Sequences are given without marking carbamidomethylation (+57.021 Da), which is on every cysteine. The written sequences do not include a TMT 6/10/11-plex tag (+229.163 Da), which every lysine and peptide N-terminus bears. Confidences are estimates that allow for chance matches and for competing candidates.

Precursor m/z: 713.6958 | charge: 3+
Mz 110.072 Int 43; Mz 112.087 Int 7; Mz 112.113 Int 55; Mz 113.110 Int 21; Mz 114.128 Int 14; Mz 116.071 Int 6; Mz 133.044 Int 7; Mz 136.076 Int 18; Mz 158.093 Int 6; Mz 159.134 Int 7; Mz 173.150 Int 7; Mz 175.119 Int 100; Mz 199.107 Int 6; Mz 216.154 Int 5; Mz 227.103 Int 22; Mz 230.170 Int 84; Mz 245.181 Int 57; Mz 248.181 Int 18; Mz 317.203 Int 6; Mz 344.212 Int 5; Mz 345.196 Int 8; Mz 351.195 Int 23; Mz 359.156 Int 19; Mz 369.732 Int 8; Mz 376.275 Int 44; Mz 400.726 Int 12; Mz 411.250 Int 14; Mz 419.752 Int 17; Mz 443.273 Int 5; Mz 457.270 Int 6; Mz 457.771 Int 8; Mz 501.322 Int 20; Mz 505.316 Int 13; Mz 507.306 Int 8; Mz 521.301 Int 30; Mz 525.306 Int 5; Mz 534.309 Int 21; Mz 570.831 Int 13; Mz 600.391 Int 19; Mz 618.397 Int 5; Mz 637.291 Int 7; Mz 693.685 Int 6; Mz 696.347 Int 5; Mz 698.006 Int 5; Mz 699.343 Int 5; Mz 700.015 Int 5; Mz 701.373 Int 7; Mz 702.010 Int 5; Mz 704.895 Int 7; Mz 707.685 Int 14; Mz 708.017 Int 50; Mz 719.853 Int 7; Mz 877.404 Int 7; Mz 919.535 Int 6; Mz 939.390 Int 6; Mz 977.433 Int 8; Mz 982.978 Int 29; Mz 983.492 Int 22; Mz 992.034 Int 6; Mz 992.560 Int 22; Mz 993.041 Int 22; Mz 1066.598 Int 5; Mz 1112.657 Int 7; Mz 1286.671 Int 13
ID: RGEEVLQVPMSSTSPDR, carrying a sodium ion in place of a proton (+21.982 Da) at an undetermined site
Est. probability: 40%
Precursor neutral mass: 2138.066 Da
Ions assigned:
112.087 → imm. R-17
158.093 → y1-17
175.119 → y1
230.170 → cleaved tag
351.195 → b4^2
400.726 → b5^2
457.270 → b6^2
521.301 → b7^2
570.831 → b8^2
701.373 → b4
707.685 → precursor-18^3
708.017 → precursor-17^3
719.853 → y13^2
877.404 → y16^2
982.978 → b16^2

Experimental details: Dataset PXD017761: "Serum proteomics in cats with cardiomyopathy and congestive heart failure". The origin of the sample is Felis catus. Sample conditions: material: serum. Protease for the digest: trypsin. Spectrometer: Q Exactive.